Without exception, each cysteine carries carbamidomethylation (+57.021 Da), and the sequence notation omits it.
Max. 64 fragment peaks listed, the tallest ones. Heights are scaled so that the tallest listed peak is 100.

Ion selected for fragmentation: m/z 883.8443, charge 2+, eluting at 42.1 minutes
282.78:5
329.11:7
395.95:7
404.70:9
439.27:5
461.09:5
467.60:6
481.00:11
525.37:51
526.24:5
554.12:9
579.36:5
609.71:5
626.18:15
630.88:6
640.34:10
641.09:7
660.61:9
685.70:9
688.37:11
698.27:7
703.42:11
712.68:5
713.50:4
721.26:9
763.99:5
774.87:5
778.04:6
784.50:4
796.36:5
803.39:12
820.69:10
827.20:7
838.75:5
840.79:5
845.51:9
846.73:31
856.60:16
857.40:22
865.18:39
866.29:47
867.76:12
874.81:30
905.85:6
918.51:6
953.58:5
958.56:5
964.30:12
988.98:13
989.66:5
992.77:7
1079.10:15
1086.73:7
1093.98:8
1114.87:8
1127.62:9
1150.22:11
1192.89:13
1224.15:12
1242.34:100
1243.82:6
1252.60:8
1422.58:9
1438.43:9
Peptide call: FCDPEEWDYPVM(+15.99)Y (0.60)
What each peak is:
  329.11 y2
  525.37 y4
  526.24 y4 isotope
  688.37 y5
  778.04 b6
  803.39 y6
  874.81 p-H2O++
  964.30 b7
  1079.10 b8
  1242.34 b9
  1438.43 b11

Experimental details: Species listed for the study: Acetobacterium wieringae and Anaerotignum neopropionicum DSM 3847. Cell pellets lysed in SDS buffer with sonication; 60 µg protein run shortly on SDS-PAGE, lane cut into four slices, reduced, alkylated, in-gel trypsin digested, C18 cleanup; nanoLC C18 reversed phase, LTQ-Orbitrap XL positive mode, data-dependent CID MS/MS, label-free quantitation. Sample conditions: strain: Acetobacterium wieringae strain JM + Anaerotignum neopropionicum DSM 3847; material: cell pellet; treatment: carbon monoxide with 20 mM acetate; medium: basal medium with 1 mM formate, 0.1 g/L yeast extract, 20 mM acetate, CO/N2/CO2 (50:30:20) headspace; time: day 15; extract: SDS lysate, in-gel trypsin digest; fraction: gel slice 2. Digestion: trypsin. Fragmentation was done with CID. The fragment scans are low resolution (about ±0.5 m/z).